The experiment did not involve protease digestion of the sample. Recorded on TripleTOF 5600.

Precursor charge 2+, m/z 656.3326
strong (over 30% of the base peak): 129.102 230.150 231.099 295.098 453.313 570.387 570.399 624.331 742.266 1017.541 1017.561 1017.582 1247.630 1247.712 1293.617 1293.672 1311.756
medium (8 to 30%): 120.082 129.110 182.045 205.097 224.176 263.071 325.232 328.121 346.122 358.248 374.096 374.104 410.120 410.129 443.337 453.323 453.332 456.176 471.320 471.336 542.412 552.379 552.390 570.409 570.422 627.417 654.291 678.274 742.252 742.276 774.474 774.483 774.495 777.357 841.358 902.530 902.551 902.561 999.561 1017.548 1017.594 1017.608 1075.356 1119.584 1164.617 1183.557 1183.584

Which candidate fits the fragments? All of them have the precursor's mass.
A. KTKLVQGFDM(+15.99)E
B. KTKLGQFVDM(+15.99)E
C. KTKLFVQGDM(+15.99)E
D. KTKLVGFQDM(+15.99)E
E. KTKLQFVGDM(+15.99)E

KTKLVGFQDM(+15.99)E, listed as D. Matched b and y ions stand at 11 for A, 9 for B, 9 for C, 13 for D and 9 for E.

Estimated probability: 0.99
Fragment assignments:
295.10: y2
410.12: y3
742.28: y6
841.36: y7
1183.56: y10
230.15: b2
358.25: b3
471.34: b4
570.40: b5
627.42: b6
774.48: b7
902.55: b8
1017.58: b9
1164.62: b10
231.10: y2-CH4SO
678.27: y6-CH4SO
453.32: b4-H2O
552.39: b5-H2O
999.56: b9-H2O
443.34: a4
120.08: immonium F